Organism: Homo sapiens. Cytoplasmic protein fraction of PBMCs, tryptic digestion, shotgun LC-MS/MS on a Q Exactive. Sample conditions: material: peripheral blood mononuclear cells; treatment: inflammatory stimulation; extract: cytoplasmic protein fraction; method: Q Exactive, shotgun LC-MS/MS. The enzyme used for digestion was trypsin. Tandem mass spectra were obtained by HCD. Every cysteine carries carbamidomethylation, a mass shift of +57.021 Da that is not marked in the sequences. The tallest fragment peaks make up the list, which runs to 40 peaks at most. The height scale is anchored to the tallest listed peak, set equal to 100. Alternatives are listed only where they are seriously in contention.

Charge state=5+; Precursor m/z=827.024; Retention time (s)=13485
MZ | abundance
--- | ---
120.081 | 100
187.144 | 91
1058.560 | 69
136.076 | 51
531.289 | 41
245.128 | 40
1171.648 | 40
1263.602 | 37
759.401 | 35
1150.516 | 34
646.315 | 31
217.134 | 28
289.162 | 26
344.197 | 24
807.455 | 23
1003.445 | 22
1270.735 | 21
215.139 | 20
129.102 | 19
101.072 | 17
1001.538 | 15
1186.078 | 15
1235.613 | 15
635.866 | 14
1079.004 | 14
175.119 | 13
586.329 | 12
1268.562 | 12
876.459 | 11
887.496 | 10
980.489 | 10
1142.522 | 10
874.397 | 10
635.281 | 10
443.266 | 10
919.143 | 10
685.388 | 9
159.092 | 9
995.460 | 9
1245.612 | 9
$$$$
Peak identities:
* 175.119 = y1
* 289.162 = y2
* 531.289 = y4
* 646.315 = y5
* 759.401 = y6
* 887.496 = y7
* 1001.538 = y8
* 1058.560 = y9
* 1171.648 = y10
* 586.329 = y10 2+
* 635.866 = y11 2+
* 685.388 = y12 2+
* 807.455 = y14 2+
* 876.459 = y23 3+
* 919.143 = y24 3+
* 215.139 = b2
* 1003.445 = b8
* 1150.516 = b9
* 1263.602 = b10
* 1186.078 = b20 2+
* 187.144 = a2
* 1235.613 = a10
* 217.134 = int. FP-CO
* 245.128 = int. FP
* 344.197 = int. PFV
* 443.266 = int. PFVV
* 101.072 = imm. Q
* 120.081 = imm. F
* 159.092 = imm. W
Hits:
#1 TLDSWRDEFLIQASPRDPENFPFVVLGNKIDLENR (99%)
Molecular formula: C186H284N50O57
Monoisotopic mass: 4130.0861 Da
Intensity explained: 82%
Taxon: Homo sapiens
Observed mass: 4130.084 Da